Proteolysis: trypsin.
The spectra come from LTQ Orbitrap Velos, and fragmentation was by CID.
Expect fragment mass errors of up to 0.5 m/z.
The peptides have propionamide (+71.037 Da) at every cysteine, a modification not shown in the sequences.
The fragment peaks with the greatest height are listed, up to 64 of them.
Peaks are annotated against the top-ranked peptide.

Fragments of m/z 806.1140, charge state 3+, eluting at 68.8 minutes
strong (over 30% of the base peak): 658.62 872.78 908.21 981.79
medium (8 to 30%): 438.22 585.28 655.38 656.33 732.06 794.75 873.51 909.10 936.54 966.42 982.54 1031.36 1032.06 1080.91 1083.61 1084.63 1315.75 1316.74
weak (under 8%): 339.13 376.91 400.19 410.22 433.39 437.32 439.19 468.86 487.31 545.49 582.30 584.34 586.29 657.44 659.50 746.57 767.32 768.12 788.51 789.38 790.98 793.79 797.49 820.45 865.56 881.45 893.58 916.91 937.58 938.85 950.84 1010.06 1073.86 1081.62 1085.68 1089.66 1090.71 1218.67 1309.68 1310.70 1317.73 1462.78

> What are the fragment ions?
746.57 [y7]; 893.58 [y8 +F]; 1089.66 [y10 +PV]; 545.49 [y10²⁺]; 1218.67 [y11 +E]; 1315.75 [y12 +P]; 658.62 [y12²⁺]; 1462.78 [y13 +F]; 732.06 [y13²⁺]; 767.32 [y14²⁺ +A]; 872.78 [y16²⁺ +PI]; 908.21 [y17²⁺ +A]; 981.79 [y18²⁺ +F]; 1031.36 [y19²⁺ +V]; 1080.91 [y20²⁺ +V]; 966.42 [b18²⁺]; 339.13 [b3-NH3]; 437.32 [b4-H2O]; 438.22 [b4-NH3]; 584.34 [b5-H2O]; 585.28 [b5-NH3]; 865.56 [b8-H2O]; 936.54 [b9-H2O]; 1083.61 [b10-H2O]; 1309.68 [b12-H2O]; 655.38 [b6-H2O or b12-H2O²⁺]; 439.19 [b4-NH3 M+1]; 586.29 [b5-NH3 M+1]; 1090.71 [y10 M+1]; 1316.74 [y12 M+1]

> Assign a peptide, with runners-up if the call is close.
QQVVFAPIAFPEPVFSSSIKPK
P(correct): 0.99

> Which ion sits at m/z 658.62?
The ion y12²⁺ accounts for m/z 658.62: the last 12 residues (PEPVFSSSIKPK), charge 2+.

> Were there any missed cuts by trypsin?
None.